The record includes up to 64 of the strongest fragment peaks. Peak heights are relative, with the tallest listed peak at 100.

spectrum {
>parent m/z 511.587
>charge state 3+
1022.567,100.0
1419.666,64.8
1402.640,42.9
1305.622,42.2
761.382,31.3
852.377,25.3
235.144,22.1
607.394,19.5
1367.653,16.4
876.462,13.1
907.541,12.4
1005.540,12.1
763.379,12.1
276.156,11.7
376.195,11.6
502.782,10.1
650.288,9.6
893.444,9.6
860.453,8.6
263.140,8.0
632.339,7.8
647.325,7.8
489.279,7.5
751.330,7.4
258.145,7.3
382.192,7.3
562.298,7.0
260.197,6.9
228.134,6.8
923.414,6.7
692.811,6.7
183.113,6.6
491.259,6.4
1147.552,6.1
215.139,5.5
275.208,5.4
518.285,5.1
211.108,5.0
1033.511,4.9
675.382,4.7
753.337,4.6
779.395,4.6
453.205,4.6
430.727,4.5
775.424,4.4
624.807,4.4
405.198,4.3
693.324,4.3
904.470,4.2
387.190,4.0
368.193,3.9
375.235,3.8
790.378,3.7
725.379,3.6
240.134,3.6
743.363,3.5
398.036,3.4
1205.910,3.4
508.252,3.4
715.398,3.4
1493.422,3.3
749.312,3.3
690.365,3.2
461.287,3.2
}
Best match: INGTNEEKEIEEK (confident)
Modified residues: none; Elemental formula: C63H105N17O27; Calculated monoisotopic mass: 1531.7366 Da; Matched intensity: 33%; Backbone bonds with an ion: 11 of 12; Protein: Conserved oligomeric Golgi complex subunit 8 (COG8, Q04632); Observed mass: 1531.739 Da
Ions assigned: {"276.16": "y2", "405.20": "y3", "518.29": "y4", "647.33": "y5", "775.42": "y6", "904.47": "y7", "1033.51": "y8", "1147.55": "y9", "624.81": "y10++", "1305.62": "y11", "1419.67": "y12", "228.13": "b2", "258.15": "y2-H2O", "387.19": "y3-H2O", "508.25": "y8-H2O++", "1402.64": "y12-NH3", "211.11": "b2-NH3", "368.19": "b4-H2O"}

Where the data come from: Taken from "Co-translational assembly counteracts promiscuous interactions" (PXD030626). The sample derives from Saccharomyces cerevisiae. Recorded for this sample: material: affinity pull-down eluate. Protease for the digest: trypsin. Measured on Orbitrap Fusion Lumos. Processing: isotope clusters collapsed and converted to charge 1; other peaks left as measured.